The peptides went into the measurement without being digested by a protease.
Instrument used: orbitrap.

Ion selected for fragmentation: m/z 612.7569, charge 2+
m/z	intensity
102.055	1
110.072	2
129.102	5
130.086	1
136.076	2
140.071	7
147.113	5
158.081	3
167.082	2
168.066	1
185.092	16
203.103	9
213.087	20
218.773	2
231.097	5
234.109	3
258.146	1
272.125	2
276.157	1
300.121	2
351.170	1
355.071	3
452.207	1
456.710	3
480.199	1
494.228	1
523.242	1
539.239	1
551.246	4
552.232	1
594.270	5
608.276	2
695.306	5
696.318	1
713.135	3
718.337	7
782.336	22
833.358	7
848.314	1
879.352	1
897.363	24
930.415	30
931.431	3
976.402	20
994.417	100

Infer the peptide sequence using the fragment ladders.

Neutral precursor mass: 1223.499 Da, from m/z 612.7569 at charge 2+.

Series: y; read from: C-terminus; start: water plus a proton (19.018):
y1 147.113: +128.095 = K
y2 276.157: +129.044 = E
y4 494.228: +218.071 = a gap, perhaps A + M(+15.99), or M + S
y5 608.276: +114.048 = N
y6 695.306: +87.030 = S
y7 782.336: +87.030 = S
y8 897.363: +115.027 = D
y9 994.417: +97.054 = P
Going from the last y ion to the whole peptide (MH+): 230.09 = a gap, perhaps E + T, or M + V

Partial sequence: <230.09>PDSSN<218.071>EK.

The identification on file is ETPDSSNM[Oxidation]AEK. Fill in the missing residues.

The gap of 230.09 is ET, calculated 230.090.
The gap of 218.071 is M[Oxidation]A, calculated 218.073.
Total: 1223.498 Da calculated, 1223.499 Da from the precursor.

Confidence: 0.99
Peaks accounted for: 102.06: a(1)+, 129.10: y(1)-H2O+, 130.09: y(1)-NH3+, 147.11: y(1)+, 203.10: a(2)+, 213.09: b(2)-H2O+, 231.10: b(2)+, 258.15: y(2)-H2O+, 276.16: y(2)+, 300.12: internal PDS, 494.23: y(4)+, 608.28: y(5)+, 695.31: y(6)+, 718.34: y(7)-CH4SO+, 782.34: y(7)+, 879.35: y(8)-H2O+, 897.36: y(8)+, 930.42: y(9)-CH4SO+, 976.40: y(9)-H2O+, 994.42: y(9)+